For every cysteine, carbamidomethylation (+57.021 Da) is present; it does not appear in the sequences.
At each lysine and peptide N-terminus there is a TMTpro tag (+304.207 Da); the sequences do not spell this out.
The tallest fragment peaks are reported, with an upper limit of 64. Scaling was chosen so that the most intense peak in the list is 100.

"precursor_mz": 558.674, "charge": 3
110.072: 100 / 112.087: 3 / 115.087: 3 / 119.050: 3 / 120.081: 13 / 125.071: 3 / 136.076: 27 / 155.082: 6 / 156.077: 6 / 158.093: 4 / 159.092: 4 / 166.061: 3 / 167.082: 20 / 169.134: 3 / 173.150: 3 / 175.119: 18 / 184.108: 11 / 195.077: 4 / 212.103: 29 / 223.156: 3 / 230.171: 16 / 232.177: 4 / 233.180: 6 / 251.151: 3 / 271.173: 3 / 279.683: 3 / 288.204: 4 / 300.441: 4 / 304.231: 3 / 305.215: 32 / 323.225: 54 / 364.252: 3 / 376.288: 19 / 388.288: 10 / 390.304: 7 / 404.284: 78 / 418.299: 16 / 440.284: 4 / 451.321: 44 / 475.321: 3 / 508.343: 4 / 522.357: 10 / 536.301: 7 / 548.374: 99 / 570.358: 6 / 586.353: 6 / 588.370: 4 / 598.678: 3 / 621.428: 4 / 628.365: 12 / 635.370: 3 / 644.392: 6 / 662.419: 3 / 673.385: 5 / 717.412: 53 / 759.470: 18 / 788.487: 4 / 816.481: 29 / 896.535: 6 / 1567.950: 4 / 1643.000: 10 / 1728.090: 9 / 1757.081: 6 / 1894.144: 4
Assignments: 451.321 y1, 548.374 y2, 662.419 y3, 759.470 y4, 404.284 b1, 588.370 b3, 717.412 b4, 816.481 b5, 570.358 b3-H2O, 376.288 a1, 788.487 a5, 305.215 whole tag
Call: VPSEVVPNPK
Reliability: firm
Modified residues: only the fixed ones
Calculated monoisotopic mass: 1673.0009 Da
Intensity explained: 44%
Bond coverage: 8 of 9
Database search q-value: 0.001
Protein: Nascent polypeptide-associated complex subunit alpha, muscle-specific form (NACA, E9PAV3)
Precursor neutral mass: 1673.000 Da

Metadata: Organism of origin: Homo sapiens. Cleavage enzyme: trypsin. The peptides were measured on Q Exactive HF-X. Where isotope peaks gave a fragment's charge, it was converted to its singly charged m/z.